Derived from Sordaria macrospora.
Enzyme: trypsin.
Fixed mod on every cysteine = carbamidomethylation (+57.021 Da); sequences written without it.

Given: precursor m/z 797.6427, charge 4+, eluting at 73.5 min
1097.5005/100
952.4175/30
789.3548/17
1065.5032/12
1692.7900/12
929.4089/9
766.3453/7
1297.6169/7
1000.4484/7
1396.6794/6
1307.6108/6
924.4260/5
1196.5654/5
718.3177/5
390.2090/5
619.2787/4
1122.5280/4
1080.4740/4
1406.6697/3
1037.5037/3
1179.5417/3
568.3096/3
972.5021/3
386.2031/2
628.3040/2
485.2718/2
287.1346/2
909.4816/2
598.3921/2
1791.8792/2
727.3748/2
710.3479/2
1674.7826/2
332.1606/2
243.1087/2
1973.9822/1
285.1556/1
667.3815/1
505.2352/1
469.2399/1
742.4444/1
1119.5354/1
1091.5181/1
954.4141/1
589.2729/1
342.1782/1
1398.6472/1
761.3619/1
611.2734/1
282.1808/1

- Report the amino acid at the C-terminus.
  R = arginine.

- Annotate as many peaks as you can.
  390.21 → y_3 +SQR
505.24 → y_4 +D
619.28 → y_5 +N
766.35 → y_6 +F
929.41 → y_7 +Y
1000.45 → y_8 +A
1097.50 → y_9 +P
1196.57 → y_10 +V
1297.62 → y_11 +T
1396.68 → y_12 +V
589.27 → b_5
718.32 → b_6 +E
789.35 → b_7 +A
952.42 → b_8 +Y
1065.50 → b_9 +L
1122.53 → b_10 +G
1179.54 → b_11 +G
1307.61 → b_12 +Q
1406.67 → b_13 +V
1692.79 → b_16 +TNA
1791.88 → b_17 +V
1080.47 → y_9-NH3
1674.78 → b_16-H2O
1973.98 → b_19-H2O
761.36 → a_7
924.43 → a_8
1037.50 → a_9
243.11 → int(GGQ)
285.16 → int(GQV)
287.13 → int(TNA)
332.16 → int(PAY)
342.18 → int(GGQV)
386.20 → int(GQVT)

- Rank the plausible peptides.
  MRETAEAYLGGQVTNAVVTVPAYFNDSQR (99%)

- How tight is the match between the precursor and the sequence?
  That is an error of +0.4 ppm, since the calculated m/z is 797.6424.

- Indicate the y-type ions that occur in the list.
  y3, y4, y5, y6, y7, y8, y9, y10, y11 and y12.